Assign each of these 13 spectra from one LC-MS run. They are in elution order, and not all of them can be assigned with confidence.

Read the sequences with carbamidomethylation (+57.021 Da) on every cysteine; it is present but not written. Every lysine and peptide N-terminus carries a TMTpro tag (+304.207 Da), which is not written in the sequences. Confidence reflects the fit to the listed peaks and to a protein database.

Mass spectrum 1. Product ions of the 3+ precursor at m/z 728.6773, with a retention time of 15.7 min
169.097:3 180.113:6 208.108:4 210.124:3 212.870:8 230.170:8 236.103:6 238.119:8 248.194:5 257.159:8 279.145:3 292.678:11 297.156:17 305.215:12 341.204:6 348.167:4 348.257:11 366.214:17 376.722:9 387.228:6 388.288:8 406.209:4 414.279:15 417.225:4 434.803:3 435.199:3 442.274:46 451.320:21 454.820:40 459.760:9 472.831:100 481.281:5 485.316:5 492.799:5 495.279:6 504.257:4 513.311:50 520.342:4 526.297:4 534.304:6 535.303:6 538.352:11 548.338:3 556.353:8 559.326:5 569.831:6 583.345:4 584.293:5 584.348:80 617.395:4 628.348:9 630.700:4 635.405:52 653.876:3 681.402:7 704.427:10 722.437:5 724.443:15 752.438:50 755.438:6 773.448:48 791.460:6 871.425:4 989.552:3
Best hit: none found

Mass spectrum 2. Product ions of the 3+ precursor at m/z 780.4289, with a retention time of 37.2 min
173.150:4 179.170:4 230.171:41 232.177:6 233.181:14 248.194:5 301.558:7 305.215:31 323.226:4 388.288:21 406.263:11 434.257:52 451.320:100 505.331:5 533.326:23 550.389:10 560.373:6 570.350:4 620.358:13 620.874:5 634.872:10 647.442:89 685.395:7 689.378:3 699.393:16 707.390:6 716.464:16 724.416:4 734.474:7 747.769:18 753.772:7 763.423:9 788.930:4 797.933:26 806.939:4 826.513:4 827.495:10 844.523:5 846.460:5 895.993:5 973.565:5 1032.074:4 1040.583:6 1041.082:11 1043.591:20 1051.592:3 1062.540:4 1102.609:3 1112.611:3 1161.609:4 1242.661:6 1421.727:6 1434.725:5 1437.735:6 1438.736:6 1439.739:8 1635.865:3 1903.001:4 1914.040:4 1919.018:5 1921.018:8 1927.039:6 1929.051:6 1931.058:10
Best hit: EVSSKEEQS(+79.97)PVK (confident)
Matched peaks: [(305.22, "tag ion"), (406.26, "a1+"), (434.26, "b1+"), (451.32, "y1+"), (505.33, "a2+"), (533.33, "b2+"), (550.39, "y2+"), (570.35, "b5++"), (620.36, "b3+"), (634.87, "b6++"), (647.44, "y3+"), (689.38, "b4-H2O+"), (699.39, "b7++"), (707.39, "b4+"), (716.46, "y4-H3PO4+"), (747.77, "precursor-H3PO4+++"), (763.42, "b8++"), (797.93, "b9-H3PO4++"), (844.52, "y5-H3PO4+"), (846.46, "b10-H3PO4++"), (895.99, "b11-H3PO4++"), (973.57, "y6-H3PO4+"), (1102.61, "y7-H3PO4+")]

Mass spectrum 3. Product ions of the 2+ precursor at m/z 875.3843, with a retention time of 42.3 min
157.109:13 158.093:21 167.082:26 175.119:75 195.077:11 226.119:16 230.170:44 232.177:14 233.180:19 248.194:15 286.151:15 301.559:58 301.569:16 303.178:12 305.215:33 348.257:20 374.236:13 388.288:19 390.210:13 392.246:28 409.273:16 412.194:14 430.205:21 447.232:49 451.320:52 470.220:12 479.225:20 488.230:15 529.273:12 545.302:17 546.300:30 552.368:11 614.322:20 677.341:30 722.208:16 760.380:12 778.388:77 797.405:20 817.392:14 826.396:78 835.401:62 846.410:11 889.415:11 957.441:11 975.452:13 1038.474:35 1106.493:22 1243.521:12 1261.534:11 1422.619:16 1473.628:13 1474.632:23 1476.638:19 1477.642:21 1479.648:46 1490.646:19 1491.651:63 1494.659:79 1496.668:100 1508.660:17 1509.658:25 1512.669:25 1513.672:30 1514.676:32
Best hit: SH(+15.99)S(+79.97)METMVGSQR (likely) or SHS(+79.97)M(+15.99)ETMVGSQR (unlikely) or SHSM(+15.99)ET(+79.97)MVGSQR (unlikely)
The doubt is over which residue is modified.
Matched peaks (top candidate): [(157.11, "y1-H2O+"), (158.09, "y1-NH3+"), (175.12, "y1+"), (286.15, "y2-NH3+"), (303.18, "y2+"), (305.22, "tag ion"), (390.21, "y3+"), (392.25, "b1+"), (430.21, "y4-NH3+"), (447.23, "y4+"), (488.23, "b6-H3PO4++"), (529.27, "y5-NH3+"), (545.30, "b2+"), (546.30, "y5+"), (614.32, "b3-H3PO4+"), (677.34, "y6+"), (760.38, "y7-H2O+"), (778.39, "y7+"), (826.40, "precursor-H3PO4++"), (889.42, "y8-H2O+"), (975.45, "b6-H3PO4+"), (1038.47, "y9+"), (1106.49, "b7-H3PO4+")]

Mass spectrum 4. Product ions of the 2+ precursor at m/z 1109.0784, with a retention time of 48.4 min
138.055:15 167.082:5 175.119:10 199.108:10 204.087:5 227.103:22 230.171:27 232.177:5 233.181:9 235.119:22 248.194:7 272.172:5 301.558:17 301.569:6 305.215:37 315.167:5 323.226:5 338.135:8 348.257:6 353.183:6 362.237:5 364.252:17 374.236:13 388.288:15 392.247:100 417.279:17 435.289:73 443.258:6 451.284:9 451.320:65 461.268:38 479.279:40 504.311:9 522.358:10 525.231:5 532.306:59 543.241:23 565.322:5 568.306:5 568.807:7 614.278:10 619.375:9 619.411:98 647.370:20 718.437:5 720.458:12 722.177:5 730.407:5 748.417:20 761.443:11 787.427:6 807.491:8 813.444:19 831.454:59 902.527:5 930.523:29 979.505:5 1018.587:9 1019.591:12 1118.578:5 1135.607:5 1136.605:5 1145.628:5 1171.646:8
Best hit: SSAPPRS(+79.97)PT(+79.97)PRAPK (unlikely)
Matched peaks: [(305.22, "tag ion"), (353.18, "internal SAPP"), (364.25, "a1+"), (392.25, "b1+"), (451.28, "a2+"), (451.32, "y1+"), (461.27, "b2-H2O+"), (479.28, "b2+"), (532.31, "b3-H2O+"), (619.38, "a4+"), (619.41, "y3+"), (647.37, "b4+")]

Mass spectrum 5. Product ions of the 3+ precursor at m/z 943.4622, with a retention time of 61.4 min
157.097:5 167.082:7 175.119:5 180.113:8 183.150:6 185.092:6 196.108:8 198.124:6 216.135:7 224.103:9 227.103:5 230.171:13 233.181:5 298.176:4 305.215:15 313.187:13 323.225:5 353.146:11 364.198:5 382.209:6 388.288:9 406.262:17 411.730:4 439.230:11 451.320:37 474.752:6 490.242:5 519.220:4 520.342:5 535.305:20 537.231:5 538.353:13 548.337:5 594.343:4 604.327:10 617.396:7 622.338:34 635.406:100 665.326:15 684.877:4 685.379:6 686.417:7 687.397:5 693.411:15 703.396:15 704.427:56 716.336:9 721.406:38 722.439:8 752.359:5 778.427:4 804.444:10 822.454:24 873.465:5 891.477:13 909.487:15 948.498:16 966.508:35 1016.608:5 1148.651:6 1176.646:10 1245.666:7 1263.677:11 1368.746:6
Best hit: no peptide assigned

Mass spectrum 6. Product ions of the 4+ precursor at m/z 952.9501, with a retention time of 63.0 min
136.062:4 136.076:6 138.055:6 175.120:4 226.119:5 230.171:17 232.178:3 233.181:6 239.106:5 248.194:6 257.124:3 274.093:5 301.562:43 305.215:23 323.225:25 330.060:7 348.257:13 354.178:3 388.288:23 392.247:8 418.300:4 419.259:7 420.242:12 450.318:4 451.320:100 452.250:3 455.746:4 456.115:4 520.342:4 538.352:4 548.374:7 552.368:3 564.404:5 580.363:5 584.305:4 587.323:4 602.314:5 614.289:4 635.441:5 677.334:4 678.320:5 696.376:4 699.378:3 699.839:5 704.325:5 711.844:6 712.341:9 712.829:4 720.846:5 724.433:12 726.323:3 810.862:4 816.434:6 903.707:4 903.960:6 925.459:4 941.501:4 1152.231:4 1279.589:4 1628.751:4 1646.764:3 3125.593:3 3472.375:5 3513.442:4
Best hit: unknown

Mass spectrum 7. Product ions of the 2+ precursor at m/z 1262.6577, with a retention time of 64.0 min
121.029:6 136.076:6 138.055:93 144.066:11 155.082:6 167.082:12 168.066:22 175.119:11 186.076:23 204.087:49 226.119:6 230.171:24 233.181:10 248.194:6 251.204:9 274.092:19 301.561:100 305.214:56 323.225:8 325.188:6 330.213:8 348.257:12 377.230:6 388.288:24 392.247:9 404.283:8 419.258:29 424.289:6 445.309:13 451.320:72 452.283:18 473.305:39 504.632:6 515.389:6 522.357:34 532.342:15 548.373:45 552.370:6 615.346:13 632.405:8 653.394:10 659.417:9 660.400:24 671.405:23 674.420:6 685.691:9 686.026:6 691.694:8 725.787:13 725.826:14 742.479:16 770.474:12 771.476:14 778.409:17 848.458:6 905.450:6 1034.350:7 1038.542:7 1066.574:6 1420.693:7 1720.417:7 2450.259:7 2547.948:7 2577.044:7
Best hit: none found

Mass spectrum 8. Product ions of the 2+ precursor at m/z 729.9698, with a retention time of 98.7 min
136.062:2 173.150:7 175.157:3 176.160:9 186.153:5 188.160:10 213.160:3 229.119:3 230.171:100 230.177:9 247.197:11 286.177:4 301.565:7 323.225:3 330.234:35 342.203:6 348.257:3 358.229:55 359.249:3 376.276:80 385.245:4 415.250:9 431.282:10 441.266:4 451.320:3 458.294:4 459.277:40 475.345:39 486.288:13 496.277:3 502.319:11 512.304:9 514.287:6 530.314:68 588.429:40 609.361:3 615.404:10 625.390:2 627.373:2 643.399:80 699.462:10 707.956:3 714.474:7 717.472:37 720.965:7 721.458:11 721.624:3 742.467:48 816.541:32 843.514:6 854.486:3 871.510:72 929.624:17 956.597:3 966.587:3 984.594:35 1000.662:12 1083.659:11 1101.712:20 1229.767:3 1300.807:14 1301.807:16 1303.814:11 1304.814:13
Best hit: unidentified

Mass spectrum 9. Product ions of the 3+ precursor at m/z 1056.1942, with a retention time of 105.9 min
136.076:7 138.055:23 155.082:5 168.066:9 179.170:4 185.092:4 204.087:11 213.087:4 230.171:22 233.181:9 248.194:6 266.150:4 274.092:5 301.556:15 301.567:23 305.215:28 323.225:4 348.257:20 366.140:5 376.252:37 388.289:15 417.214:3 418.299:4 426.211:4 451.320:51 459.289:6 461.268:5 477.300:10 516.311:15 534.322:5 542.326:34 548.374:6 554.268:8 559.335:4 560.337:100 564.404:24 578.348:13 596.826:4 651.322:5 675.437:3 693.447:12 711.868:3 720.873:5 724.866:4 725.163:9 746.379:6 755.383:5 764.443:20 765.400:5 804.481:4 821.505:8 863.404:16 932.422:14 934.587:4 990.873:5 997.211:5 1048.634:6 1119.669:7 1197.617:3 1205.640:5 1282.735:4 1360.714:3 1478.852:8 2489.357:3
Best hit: unassigned

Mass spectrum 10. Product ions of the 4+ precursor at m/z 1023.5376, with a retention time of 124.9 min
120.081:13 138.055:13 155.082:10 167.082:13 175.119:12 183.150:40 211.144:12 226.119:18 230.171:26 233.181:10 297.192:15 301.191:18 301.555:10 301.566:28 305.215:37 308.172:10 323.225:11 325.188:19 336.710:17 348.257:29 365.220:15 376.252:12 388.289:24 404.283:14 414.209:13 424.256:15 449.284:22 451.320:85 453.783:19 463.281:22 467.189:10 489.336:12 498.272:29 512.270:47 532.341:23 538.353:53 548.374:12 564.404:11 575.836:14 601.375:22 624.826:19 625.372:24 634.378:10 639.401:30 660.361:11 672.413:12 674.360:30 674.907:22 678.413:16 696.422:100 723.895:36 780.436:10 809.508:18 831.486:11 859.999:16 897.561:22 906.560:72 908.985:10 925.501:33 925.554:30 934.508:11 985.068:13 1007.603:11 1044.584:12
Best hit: RAS(+79.97)AGPVPGAVVIAEGLHPSLPS(+79.97)PTGNSTPLGTSK (possible) or RAS(+79.97)AGPVPGAVVIAEGLHPS(+79.97)LPSPTGNSTPLGTSK (unlikely) or RAS(+79.97)AGPVPGAVVIAEGLHPSLPSPTGNS(+79.97)TPLGTSK (unlikely) or RAS(+79.97)AGPVPGAVVIAEGLHPSLPSPT(+79.97)GNSTPLGTSK (unlikely)
The doubt is over which residue is modified.
Matched peaks (top candidate): [(155.08, "internal GP"), (183.15, "internal LP-CO"), (211.14, "internal LP"), (226.12, "internal AGP"), (301.19, "b3-H3PO4++"), (305.22, "tag ion"), (308.17, "internal GLH"), (325.19, "internal AGPV"), (336.71, "b4-H3PO4++"), (365.22, "b5-H3PO4++"), (414.21, "b5++"), (424.26, "internal PGAVV"), (451.32, "y1+"), (453.78, "y6++"), (463.28, "b7-H3PO4++"), (512.27, "b7++"), (538.35, "y2+"), (575.84, "b10-H3PO4++"), (601.38, "b3-H3PO4+"), (624.83, "b10++"), (625.37, "b11-H3PO4++"), (639.40, "y3+"), (672.41, "b4-H3PO4+"), (674.36, "b11++"), (674.91, "b12-H3PO4++"), (678.41, "y4-H2O+"), (696.42, "y4+"), (723.90, "b12++"), (780.44, "b13++"), (809.51, "y5+"), (831.49, "b15-H3PO4++"), (860.00, "b16-H3PO4++"), (906.56, "y6+"), (908.99, "b16++"), (925.55, "b7-H3PO4+"), (985.07, "b18-H3PO4++"), (1007.60, "y7+")]

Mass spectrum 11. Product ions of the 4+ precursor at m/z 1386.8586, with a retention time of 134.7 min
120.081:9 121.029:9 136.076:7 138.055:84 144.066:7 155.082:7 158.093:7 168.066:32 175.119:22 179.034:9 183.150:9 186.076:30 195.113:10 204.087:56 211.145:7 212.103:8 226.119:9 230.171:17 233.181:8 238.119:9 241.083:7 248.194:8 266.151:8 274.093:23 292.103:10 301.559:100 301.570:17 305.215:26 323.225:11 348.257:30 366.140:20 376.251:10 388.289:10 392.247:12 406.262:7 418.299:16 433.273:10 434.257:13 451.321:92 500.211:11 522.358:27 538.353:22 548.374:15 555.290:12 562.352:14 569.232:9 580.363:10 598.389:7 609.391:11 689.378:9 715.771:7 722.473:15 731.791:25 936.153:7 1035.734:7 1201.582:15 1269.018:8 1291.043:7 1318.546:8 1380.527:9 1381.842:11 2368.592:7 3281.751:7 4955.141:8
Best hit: unassigned

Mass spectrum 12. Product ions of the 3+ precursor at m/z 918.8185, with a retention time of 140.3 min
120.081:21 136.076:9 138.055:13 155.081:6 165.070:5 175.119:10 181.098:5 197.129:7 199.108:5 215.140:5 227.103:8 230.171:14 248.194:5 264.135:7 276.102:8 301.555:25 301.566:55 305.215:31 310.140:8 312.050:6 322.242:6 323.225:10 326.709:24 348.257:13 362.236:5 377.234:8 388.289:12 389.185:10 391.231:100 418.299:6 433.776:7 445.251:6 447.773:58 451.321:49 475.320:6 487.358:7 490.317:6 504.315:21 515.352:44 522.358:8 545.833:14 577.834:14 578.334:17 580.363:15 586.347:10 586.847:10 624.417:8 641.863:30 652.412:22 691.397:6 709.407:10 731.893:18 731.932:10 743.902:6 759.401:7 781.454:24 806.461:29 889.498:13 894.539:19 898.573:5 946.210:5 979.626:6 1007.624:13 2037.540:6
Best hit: not identified

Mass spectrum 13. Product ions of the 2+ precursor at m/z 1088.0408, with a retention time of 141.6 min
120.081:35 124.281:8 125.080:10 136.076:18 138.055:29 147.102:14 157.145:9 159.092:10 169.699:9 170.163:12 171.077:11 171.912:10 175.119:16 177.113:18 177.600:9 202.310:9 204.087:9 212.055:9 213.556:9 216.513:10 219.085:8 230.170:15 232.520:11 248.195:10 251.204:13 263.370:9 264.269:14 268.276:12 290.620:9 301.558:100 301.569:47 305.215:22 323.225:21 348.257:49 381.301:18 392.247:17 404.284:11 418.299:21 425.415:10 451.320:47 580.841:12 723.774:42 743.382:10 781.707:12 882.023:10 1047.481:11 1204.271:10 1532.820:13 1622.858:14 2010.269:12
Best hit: none found

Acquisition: The sample under study is from Mus musculus. Sample details: material: brain. Digestion of the proteins employed trypsin. MS2 spectra: HCD, acquired on Q Exactive HF.